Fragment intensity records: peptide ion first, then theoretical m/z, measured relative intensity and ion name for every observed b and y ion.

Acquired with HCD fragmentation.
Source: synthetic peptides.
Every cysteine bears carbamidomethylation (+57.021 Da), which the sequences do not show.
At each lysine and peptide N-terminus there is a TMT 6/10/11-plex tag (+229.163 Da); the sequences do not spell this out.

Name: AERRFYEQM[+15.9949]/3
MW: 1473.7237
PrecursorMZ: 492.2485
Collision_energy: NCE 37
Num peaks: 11
166.0532 27 y1
293.6791 3 b3++
294.1118 2 y2
301.2073 8 b1
371.7297 14 b4++
430.2499 31 b2
445.2639 2 b5++
523.2478 2 y7++
526.7956 15 b6++
591.3169 100 b7++
655.3462 34 b8++

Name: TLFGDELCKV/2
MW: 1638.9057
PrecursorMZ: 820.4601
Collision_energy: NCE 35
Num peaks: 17
331.2179 100 b1
444.3019 96 b2
475.3441 33 y2
591.3704 43 b3
635.3748 56 y3
648.3918 16 b4
748.4589 45 y4
761.9207 70 b9++
763.4188 86 b5
877.5015 70 y5
892.4614 55 b6
992.5284 15 y6
1005.5454 21 b7
1049.5498 60 y7
1165.5760 19 b8
1196.6183 56 y8
1309.7024 36 y9

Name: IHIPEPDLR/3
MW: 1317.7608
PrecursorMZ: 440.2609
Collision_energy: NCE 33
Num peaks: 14
175.1190 7 y1
240.6602 12 b2++
250.6450 3 y4++
288.2030 71 y2
297.2023 2 b3++
343.2543 32 b1
363.6927 6 y6++
403.2299 2 y3
410.2499 2 b5++
480.3132 100 b2
500.2827 41 y4
593.3973 16 b3
629.3253 7 y5
726.3781 39 y6